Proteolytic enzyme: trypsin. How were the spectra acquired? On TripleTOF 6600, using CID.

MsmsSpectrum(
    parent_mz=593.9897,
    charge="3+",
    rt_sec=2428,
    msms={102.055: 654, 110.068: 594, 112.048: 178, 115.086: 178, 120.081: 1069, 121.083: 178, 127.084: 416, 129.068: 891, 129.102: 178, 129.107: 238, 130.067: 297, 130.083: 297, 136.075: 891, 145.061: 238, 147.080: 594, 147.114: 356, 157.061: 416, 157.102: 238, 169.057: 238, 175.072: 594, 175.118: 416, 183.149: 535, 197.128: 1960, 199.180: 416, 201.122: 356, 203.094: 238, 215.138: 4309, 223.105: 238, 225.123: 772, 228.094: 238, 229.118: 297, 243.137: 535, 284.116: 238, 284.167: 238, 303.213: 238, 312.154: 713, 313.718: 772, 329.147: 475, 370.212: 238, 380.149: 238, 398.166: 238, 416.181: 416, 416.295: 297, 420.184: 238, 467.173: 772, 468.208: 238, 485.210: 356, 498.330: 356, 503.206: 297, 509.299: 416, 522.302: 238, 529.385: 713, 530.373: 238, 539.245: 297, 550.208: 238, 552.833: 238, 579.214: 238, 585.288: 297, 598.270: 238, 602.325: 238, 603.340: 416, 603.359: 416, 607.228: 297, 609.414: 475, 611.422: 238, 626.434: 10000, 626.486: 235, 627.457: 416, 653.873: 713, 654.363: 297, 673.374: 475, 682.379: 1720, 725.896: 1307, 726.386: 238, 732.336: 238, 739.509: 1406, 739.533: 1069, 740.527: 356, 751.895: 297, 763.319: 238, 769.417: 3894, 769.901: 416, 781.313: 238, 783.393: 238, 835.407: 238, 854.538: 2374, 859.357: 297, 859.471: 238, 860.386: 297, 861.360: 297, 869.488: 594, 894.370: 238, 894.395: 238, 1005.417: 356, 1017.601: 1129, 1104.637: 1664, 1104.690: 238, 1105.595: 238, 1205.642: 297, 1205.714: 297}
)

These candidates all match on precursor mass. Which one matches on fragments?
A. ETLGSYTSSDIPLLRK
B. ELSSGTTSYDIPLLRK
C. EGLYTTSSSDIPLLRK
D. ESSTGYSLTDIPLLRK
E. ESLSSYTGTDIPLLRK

It's B: ELSSGTTSYDIPLLRK. Matched b and y fragment ions: 8 for A, 18 for B, 8 for C, 8 for D and 10 for E.

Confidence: 99%
Peak annotations: a1 at 102.055, y1-H2O at 129.102, immonium Y at 136.075, int. SG at 145.061, y1 at 147.114, int. SS-H2O at 157.061, int. SS at 175.072, int. LS at 201.122, a2 at 215.138, b2-H2O at 225.123, int. DI at 229.118, b2 at 243.137, y2 at 303.213, b3-H2O at 312.154, y5++ at 313.718, y3 at 416.295, int. TSYD at 467.173, y8++ at 509.299, y4 at 529.385, y9++ at 552.833, y10++ at 603.340, y5-NH3 at 609.414, y5 at 626.434, y11++ at 653.873, y12-H2O++ at 673.374, y12++ at 682.379, y13++ at 725.896, y6 at 739.509, y14++ at 769.417, y7 at 854.538, y8 at 1017.601, y9 at 1104.637